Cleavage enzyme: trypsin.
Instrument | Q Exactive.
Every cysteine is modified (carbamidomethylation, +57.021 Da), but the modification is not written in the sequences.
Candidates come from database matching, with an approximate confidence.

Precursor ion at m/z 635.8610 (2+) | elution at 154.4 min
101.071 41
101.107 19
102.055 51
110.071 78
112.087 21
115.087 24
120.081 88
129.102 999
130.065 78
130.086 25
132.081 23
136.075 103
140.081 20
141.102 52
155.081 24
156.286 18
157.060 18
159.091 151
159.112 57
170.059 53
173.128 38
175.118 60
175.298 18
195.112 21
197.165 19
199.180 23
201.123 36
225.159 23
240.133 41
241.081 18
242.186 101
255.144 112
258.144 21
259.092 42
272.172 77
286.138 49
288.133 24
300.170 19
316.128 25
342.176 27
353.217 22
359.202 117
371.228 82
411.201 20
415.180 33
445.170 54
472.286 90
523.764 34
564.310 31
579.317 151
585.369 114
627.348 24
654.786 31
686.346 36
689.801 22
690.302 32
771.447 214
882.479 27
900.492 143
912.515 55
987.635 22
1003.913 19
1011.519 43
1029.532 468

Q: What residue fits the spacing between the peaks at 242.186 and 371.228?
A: That is a gap of 129.042, so it matches glutamate (E) (residue mass 129.043).

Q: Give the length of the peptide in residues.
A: Length: 10 residues.

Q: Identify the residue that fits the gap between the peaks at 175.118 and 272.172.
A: Delta = 97.054; match: proline (P) (residue mass 97.053).

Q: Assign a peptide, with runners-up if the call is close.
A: LKEEWLLSPR
Probability correct: 0.99
Other possibilities: none

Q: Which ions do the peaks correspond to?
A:
mz,ion
101.107,immonium K
102.055,immonium E
112.087,immonium R-17
159.091,immonium W
173.128,internal-LS-28
175.118,y(1)
201.123,internal-LS
225.159,b(2)-17
240.133,internal-KE-18
241.081,internal-EE-18
242.186,b(2)
255.144,y(2)-17
258.144,internal-KE
259.092,internal-EE
272.172,y(2)
288.133,internal-EW-28
300.170,internal-WL
316.128,internal-EW
342.176,y(3)-17
353.217,b(3)-18
359.202,y(3)
371.228,b(3)
445.170,internal-EEW
472.286,y(4)
579.317,y(9)(2+)
585.369,y(5)
627.348,precursor-17(2+)
686.346,b(5)
771.447,y(6)
882.479,y(7)-18
900.492,y(7)
912.515,b(7)
1011.519,y(8)-18
1029.532,y(8)

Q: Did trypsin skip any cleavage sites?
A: Total missed: 1 (after K2).